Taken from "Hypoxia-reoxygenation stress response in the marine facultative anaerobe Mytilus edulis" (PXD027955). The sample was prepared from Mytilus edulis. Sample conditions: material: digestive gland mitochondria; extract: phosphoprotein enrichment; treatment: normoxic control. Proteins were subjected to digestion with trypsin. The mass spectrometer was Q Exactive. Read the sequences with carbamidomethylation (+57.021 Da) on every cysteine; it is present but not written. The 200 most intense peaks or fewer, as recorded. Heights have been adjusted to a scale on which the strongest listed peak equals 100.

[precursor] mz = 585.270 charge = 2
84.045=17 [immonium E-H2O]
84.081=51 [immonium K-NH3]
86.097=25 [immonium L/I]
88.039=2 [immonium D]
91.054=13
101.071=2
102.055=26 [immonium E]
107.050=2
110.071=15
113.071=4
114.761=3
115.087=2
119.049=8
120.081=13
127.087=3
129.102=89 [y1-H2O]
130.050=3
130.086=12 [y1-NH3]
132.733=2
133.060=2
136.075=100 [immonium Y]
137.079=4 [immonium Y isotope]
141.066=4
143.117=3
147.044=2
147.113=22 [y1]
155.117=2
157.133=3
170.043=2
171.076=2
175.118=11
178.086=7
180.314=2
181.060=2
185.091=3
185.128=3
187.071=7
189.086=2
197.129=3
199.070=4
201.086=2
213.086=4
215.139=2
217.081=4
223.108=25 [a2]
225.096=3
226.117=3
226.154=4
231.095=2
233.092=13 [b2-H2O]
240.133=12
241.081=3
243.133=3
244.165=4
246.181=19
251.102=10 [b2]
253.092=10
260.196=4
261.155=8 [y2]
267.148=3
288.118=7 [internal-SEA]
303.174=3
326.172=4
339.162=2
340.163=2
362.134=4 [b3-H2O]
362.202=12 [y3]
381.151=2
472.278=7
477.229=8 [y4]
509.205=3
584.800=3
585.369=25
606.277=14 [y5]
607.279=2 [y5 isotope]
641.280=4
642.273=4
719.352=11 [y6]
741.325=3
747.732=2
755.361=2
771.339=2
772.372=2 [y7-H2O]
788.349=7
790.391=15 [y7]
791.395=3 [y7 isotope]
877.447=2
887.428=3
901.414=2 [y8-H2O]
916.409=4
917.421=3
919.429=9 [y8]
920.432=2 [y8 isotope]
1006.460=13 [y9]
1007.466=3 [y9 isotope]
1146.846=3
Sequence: YSEALEDTNK
Match probability: 99%
Close rivals: -
Molecular formula: C49H76N12O21 | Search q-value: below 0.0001 | From protein: SUGT1 (MEDL_30194, A0A8S3S513) | Location: 54-63 | Protein's organism: Mytilus edulis | Observed mass: 1168.525 Da